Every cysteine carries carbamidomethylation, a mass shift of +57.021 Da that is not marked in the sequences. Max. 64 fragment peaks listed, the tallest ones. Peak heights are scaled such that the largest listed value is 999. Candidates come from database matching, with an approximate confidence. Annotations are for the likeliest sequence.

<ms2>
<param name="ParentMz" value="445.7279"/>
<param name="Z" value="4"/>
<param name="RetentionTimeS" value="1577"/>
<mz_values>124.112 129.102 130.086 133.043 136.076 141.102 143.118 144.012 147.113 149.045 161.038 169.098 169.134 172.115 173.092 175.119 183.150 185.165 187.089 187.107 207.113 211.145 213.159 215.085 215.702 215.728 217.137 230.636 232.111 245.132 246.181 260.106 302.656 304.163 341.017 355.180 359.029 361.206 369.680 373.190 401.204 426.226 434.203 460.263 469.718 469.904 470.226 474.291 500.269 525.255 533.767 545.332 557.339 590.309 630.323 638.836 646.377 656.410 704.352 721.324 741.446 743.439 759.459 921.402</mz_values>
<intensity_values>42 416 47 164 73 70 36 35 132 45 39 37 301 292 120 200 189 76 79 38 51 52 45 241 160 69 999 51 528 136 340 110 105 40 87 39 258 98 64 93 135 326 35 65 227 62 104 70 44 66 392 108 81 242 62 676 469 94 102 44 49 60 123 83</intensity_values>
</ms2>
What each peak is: 175.119 (y1), 304.163 (y2), 460.263 (y3), 230.636 (y3++), 369.680 (y5++), 434.203 (y6++), 469.718 (y7++), 533.767 (y8++), 590.309 (y9++), 638.836 (y10++), 426.226 (y10+++), 704.352 (y11++), 469.904 (y11+++), 260.106 (b2), 373.190 (b3), 721.324 (y5-NH3), 921.402 (y7-NH3), 525.255 (y8-NH3++), 630.323 (y10-NH3++), 355.180 (b3-H2O), 133.043 (a1), 232.111 (a2), 136.076 (immonium Y)
Candidate sequences:
#1 CVIMPLKAEYDRER (secure)
Mods: only the fixed ones
Calculated mass: 1778.8808 Da
Mass error: +1.0 ppm
Explained intensity: 39%
Backbone bonds with an ion: 11 of 13
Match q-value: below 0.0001
From protein: Thyroid hormone receptor interactor 10 (EmuJ_000125900, A0A087VYS2)
Residues: 100-113
Organism: Echinococcus multilocularis
Measured neutral mass: 1778.882 Da
Likely interfering peptide: MLTAIDVK (2+), giving 147.113 (y1), 245.132 (b2), 246.181 (y2), 361.206 (y3), 474.291 (y4), 545.332 (y5), 646.377 (y6), 759.459 (y7)

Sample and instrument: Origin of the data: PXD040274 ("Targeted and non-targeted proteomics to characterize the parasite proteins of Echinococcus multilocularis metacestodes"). The sample was sourced from Echinococcus multilocularis. The sample: material: metacestode vesicle tissue; method: nanoLC C18, Q Exactive, data-dependent label-free. Enzyme used for proteolysis: trypsin. The fragments were produced by HCD.